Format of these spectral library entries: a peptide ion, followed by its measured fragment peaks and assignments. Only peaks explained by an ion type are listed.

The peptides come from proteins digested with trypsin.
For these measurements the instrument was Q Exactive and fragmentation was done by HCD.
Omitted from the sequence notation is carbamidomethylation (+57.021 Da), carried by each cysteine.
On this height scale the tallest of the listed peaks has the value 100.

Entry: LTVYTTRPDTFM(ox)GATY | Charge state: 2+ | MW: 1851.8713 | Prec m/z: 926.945
m/z intensidade atribuição
120.0808 14 Imm-F
136.0754 39 Imm-Y
173.0919 15 AT internal
182.0813 58 y1
187.1436 43 a2
197.1287 61 b2-H2O
205.0646 23 M(ox)G internal
215.1388 62 b2
230.1137 21 GAT internal
235.1439 15 VY-CO internal
263.1401 12 VY internal
265.1179 31 y2-H2O
276.0998 16 M(ox)GA internal
283.1280 100 y2
296.1968 95 b3-H2O
393.1758 29 y4-H2O
835.4656 72 b7
1047.5367 31 b9
1148.5906 10 b10
1211.5630 10 y11-CH4SO
1267.6687 16 a11
1275.5601 10 y11
1295.6564 21 b11
1376.6234 15 y12
1378.6875 11 b12-CH4SO
1442.6929 14 b12
1475.6791 11 y13-CH4SO
1506.7544 14 b14-CH4SO
1539.6693 8 y13
Match confidence: firm, 99%

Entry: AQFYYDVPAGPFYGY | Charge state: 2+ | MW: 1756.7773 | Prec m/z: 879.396
m/z intensidade atribuição
120.0807 23 Imm-F
136.0754 100 Imm-Y
182.0808 24 y1
183.0751 12 b2-NH3
200.1026 65 b2
221.0911 10 y2-H2O
226.1181 18 PAG internal
239.1021 18 y2
302.1487 29 GPF internal
347.1704 38 b3
373.1859 6 AGPF internal
378.1681 6 YDV internal
402.1657 17 y3
408.1887 10 PFY internal
439.1950 9 QFY internal
442.1598 19 YYD internal
465.2122 21 GPFY internal
470.2388 33 PAGPF internal
510.2343 7 b4
589.2244 18 FYYD internal
633.3008 40 PAGPFY internal
646.2869 17 y5
703.3066 19 y6
871.3960 78 y8
Match confidence: firm, 99%

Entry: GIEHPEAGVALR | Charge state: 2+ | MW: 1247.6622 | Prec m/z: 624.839
m/z intensidade atribuição
110.0714 42 Imm-H
143.1176 11 a2
158.0920 1 y1-NH3
171.1125 7 b2
175.1186 9 y1
227.1028 2 PE internal
235.1185 3 HP internal
239.1136 4 EH-CO internal
249.0976 8 EH-H2O internal
267.1081 17 EH internal
271.1763 1 y2-NH3
298.1392 1 PEA internal
300.1544 1 b3
355.1620 1 PEAG internal
359.2386 2 y3
406.7330 7 y8^2+
409.2182 17 a4
437.2134 15 b4
454.2266 2 PEAGV internal
466.2581 10 y9-H2O^2+
475.2639 12 y9^2+
515.3287 4 y5
525.2630 2 PEAGVA internal
530.7788 2 y10-H2O^2+
539.7828 2 y10^2+
586.3660 13 y6
615.8322 1 parent-H2O^2+
715.4093 7 y7
794.4520 2 y8-H2O
795.4352 3 y8-NH3
812.4605 100 y8
890.4399 1 b9
949.5192 7 y9
961.4714 2 b10
1078.5631 3 y10
Match confidence: firm, 99%

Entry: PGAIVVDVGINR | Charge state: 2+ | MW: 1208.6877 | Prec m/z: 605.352
m/z intensidade atribuição
127.0867 11 a2
155.0811 48 b2
175.1192 26 y1
226.1180 100 b3
311.2071 60 a4
339.2026 41 b4
410.2741 9 a5
438.2707 16 b5
459.2650 10 y4
558.3351 56 y5
673.3625 27 y6
772.4302 54 y7
871.4968 66 y8
984.5880 16 y9
1055.6174 8 y10
1112.6488 18 y11
Match confidence: firm, 99%

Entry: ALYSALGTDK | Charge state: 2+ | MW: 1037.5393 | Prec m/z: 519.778
m/z intensidade atribuição
129.1022 14 y1-H2O
130.0862 5 y1-NH3
136.0754 96 Imm-Y
147.1122 13 y1
157.1333 100 a2
185.1281 33 b2
262.1387 12 y2
304.1283 13 YSA-H2O internal
322.1382 6 YSA internal
363.1856 13 y3
387.1867 6 LGTD internal
402.1955 10 y4-H2O
420.2077 31 y4
515.2807 5 y5-H2O
533.2914 23 y5
604.3289 24 y6
673.3460 6 y7-H2O
691.3607 47 y7
836.4148 9 y8-H2O
854.4244 42 y8
Match confidence: firm, 99%